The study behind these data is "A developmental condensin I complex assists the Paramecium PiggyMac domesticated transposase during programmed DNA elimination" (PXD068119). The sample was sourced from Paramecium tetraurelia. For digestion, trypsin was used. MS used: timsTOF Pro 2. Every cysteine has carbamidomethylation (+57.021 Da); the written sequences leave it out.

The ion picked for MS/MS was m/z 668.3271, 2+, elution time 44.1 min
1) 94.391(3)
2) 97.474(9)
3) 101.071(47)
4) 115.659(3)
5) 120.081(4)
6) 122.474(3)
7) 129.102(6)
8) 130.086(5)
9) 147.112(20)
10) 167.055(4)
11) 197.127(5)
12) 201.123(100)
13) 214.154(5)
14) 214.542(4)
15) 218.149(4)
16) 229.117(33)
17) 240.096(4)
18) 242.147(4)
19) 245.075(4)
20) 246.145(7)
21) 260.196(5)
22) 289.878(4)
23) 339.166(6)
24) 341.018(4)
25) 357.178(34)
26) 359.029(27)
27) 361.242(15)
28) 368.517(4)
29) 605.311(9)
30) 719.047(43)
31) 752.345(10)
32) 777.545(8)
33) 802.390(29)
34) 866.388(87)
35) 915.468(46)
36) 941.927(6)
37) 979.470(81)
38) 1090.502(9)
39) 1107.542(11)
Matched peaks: y1 +K = 147.11, y2 +L = 260.20, y3 +T = 361.24, y5 +DE = 605.31, y6 +M[Oxidation] = 752.35, y7 +N = 866.39, y8 +I = 979.47, b2 +DL = 229.12, b3 +Q = 357.18, y1-H2O = 129.10, y1-NH3 = 130.09, y7-CH4SO = 802.39, y8-CH4SO = 915.47, y9-NH3 = 1090.50, b3-H2O = 339.17, a2 = 201.12, int(LQ-CO) = 214.15, int(LQ) = 242.15, int(DE) = 245.08, immonium Q = 101.07
Best match: DLQINM[Oxidation]DETLK (confident)
Chemical formula: C55H94N14O22S
Intensity explained: 78%
Source protein: BDBT FKBP like N-terminal domain-containing protein (GSPATT00002579001, A0DQ62)
Taxon: Paramecium tetraurelia
Precursor neutral mass: 1334.640 Da
Stretches of unproven order: D1-L2, D7-E8